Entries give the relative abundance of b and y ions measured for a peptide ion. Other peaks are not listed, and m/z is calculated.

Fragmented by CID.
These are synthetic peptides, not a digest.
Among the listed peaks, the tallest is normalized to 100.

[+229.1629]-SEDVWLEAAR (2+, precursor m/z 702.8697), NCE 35
246.156 1 y2
317.202 26 b1
446.245 16 b2
480.251 7 y8++
544.772 7 y9++
559.320 6 y5
561.272 100 b3
660.340 24 b4
745.399 12 y6
844.468 93 y7
846.419 34 b5
959.495 31 y8
1088.546 43 b7
1159.583 11 b8
1230.620 14 b9

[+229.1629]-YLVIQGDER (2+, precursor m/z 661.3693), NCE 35
304.162 56 y2
393.234 9 b1
476.210 2 y4
506.318 9 b2
604.269 3 y5
605.386 16 b3
717.353 6 y6
718.470 13 b4
816.421 9 y7
846.529 10 b5
903.550 2 b6
929.505 10 y8
1018.577 100 b7
1147.620 8 b8

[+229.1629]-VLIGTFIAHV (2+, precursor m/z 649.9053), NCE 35
255.145 19 y2
326.182 10 y3
329.239 4 b1
439.266 3 y4
442.323 5 b2
555.407 6 b3
586.335 2 y5
591.366 100 b9++
612.428 5 b4
687.382 3 y6
713.476 8 b5
744.404 4 y7
857.488 3 y8
860.544 27 b6
970.572 5 y9
973.628 35 b7
1044.666 92 b8

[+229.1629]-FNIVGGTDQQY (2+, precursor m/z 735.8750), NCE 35
310.140 5 y2
377.239 2 b1
438.198 2 y3
491.282 3 b2
553.225 6 y4
604.366 20 b3
654.273 10 y5
703.434 100 b4
711.294 6 y6
760.456 13 b5
768.316 47 y7
817.477 8 b6
867.384 14 y8
918.525 17 b7
980.468 2 y9
1033.552 8 b8
1094.511 2 y10
1161.610 14 b9

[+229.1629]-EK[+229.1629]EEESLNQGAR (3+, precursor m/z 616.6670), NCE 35
175.119 1 y1
246.156 1 y2
303.178 2 y3
359.213 12 b1
423.260 27 b3++
431.236 4 y4
487.782 27 b4++
545.279 8 y5
552.303 27 b5++
566.765 2 y10++
595.819 33 b6++
652.361 17 b7++
658.363 6 y6
709.382 33 b8++
716.471 1 b2
745.395 43 y7
773.412 21 b9++
801.922 28 b10++
837.441 47 b11++
845.513 100 b3
874.438 13 y8
1003.480 10 y9
1132.523 4 y10
1303.715 1 b7

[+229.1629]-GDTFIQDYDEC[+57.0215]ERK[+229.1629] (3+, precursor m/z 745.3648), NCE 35
266.692 10 y2++
287.192 1 b1
331.213 1 y3++
376.276 13 y1
402.219 21 b2
411.229 15 y4++
475.750 100 y5++
503.266 6 b3
532.377 3 y2
533.263 4 y6++
614.795 100 y7++
650.335 19 b4
661.419 1 y3
672.309 6 y8++
763.419 14 b5
792.880 6 y10++
821.450 3 y4
866.414 7 y11++
891.477 8 b6
916.938 25 y12++
929.909 8 b13++
950.493 3 y5
974.451 3 y13++
1006.504 63 b7
1065.520 2 y6
1169.568 3 b8
1228.583 3 y7
1284.595 29 b9
1343.610 2 y8
1413.637 4 b10
1471.668 1 y9
1702.710 3 b12

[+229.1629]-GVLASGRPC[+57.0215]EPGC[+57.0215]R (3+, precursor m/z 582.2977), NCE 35
175.119 2 y1
287.192 4 b1
335.150 1 y2
386.260 8 b2
435.772 23 b7++
438.179 12 y7++
489.224 62 y4
499.344 10 b3
544.740 1 y9++
564.313 4 b9++
570.381 13 b4
618.266 4 y5
623.774 4 y11++
628.835 100 b10++
657.413 5 b5
677.361 3 b11++
680.316 9 y12++
705.872 16 b12++
714.435 7 b6
729.851 4 y13++
778.297 5 y6
785.887 9 b13++
870.536 1 b7
875.350 24 y7

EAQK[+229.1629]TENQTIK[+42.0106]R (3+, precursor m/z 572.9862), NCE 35
173.116 1 y2++
175.119 11 y1
201.087 4 b2
229.658 2 y3++
280.182 1 y4++
329.146 7 b3
343.705 8 b4++
344.211 8 y5++
345.224 41 y2
394.229 14 b5++
401.233 16 y6++
458.309 69 y3
465.754 11 y7++
515.772 6 b7++
516.278 20 y8++
559.356 84 y4
579.801 3 b8++
630.325 13 b9++
686.403 25 b4
687.415 46 y5
694.907 35 y9++
758.936 19 y10++
771.920 15 b11++
787.451 7 b5
794.454 2 y11++
801.458 100 y6
916.494 8 b6
930.500 16 y7
1031.548 9 y8
1372.727 3 b10

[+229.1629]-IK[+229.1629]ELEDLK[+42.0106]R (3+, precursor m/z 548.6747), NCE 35
175.119 4 y1
343.254 2 b1
350.760 3 b2++
415.281 19 b3++
458.309 38 y3
471.823 9 b4++
536.344 11 b5++
573.336 5 y4
593.858 100 b6++
650.400 15 b7++
651.385 14 y8++
702.378 5 y5
735.453 17 b8++
815.462 6 y6
944.505 1 y7

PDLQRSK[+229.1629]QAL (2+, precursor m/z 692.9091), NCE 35
527.814 1 b7++
530.327 3 y7++
586.869 100 y8++
591.843 6 b8++
610.331 2 b5
627.362 8 b9++
644.383 3 y9++
775.488 4 y5

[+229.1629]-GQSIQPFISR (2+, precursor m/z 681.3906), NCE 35
262.151 9 y2
287.192 5 b1
374.211 1 y6++
375.235 5 y3
415.250 22 b2
430.753 2 y7++
474.269 7 y8++
502.282 24 b3
522.303 3 y4
615.366 50 b4
619.356 51 y5
743.425 100 b5
747.415 23 y6
840.478 2 b6
860.499 18 y7
947.531 14 y8
987.546 29 b7
1075.589 18 y9
1100.630 20 b8
1187.662 41 b9

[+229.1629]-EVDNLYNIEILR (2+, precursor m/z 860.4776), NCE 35
288.203 1 y2
359.213 20 b1
401.287 13 y3
458.281 13 b2
530.330 6 y4
573.308 86 b3
574.327 14 y9++
643.414 6 y5
687.351 13 b4
757.457 20 y6
800.435 27 b5
920.520 16 y7
963.498 15 b6
1033.604 8 y8
1077.541 21 b7
1147.647 100 y9
1190.625 12 b8
1262.674 25 y10
1319.668 21 b9
1361.742 24 y11
1432.752 11 b10
1545.836 8 b11

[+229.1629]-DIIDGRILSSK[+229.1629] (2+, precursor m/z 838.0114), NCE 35
345.197 6 b1
376.276 3 y1
458.281 5 b2
463.308 3 y2
495.319 44 y7++
550.340 6 y3
552.832 2 y8++
571.365 4 b3
650.377 1 b10++
663.424 5 y4
665.916 100 y10++
686.392 45 b4
743.414 2 b5
776.508 6 y5
899.515 3 b6
989.630 47 y7
1104.657 4 y8
1125.683 2 b8
1212.715 1 b9
1217.741 3 y9
1299.747 3 b10
1330.826 3 y10

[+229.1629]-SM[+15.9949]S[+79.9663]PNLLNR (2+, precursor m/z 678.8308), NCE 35
289.162 4 y2
317.202 3 b1
402.246 8 y3
464.238 2 b2
515.330 8 y4
631.236 10 b3
726.426 100 y6
728.289 2 b4
842.332 3 b5
893.424 2 y7
955.416 4 b6
1040.459 1 y8
1068.500 4 b7
1182.543 4 b8